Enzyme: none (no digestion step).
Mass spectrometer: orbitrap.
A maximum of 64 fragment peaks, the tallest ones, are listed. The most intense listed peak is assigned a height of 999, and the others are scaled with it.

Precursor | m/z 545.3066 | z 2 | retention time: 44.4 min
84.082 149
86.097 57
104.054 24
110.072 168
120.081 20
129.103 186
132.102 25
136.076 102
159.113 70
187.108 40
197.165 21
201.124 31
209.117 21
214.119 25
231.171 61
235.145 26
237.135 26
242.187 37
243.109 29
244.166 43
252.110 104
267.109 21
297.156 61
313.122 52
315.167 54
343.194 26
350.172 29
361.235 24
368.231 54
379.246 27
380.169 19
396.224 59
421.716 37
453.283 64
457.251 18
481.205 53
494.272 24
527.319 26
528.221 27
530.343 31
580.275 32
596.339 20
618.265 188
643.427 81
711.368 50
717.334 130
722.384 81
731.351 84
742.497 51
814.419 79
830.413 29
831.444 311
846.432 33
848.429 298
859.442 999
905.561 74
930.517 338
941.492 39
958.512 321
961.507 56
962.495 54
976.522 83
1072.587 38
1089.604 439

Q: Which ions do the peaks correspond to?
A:
m/z 132.10: y1 +L
m/z 231.17: y2 +V
m/z 368.23: y3 +H
m/z 596.34: y5 +VE
m/z 711.37: y6 +D
m/z 848.43: y7 +H
m/z 961.51: y8 +L
m/z 242.19: b2 +KL
m/z 379.25: b3 +H
m/z 494.27: b4 +D
m/z 722.38: b6 +VE
m/z 859.44: b7 +H
m/z 958.51: b8 +V
m/z 830.41: y7-H2O
m/z 361.24: b3-H2O
m/z 421.72: b7-NH3^2
m/z 941.49: b8-NH3
m/z 831.44: a7
m/z 930.52: a8
m/z 1089.60: parent
m/z 237.14: int. HV
m/z 267.11: int. EH
m/z 481.21: int. HDVE
m/z 84.08: immonium K-NH3
m/z 86.10: immonium L/I
m/z 110.07: immonium H

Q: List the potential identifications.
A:
* KLHDVEHVL (confidence 99%)

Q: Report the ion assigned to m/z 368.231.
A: m/z 368.231: y3, the last 3 residues (HVL), charge 1+.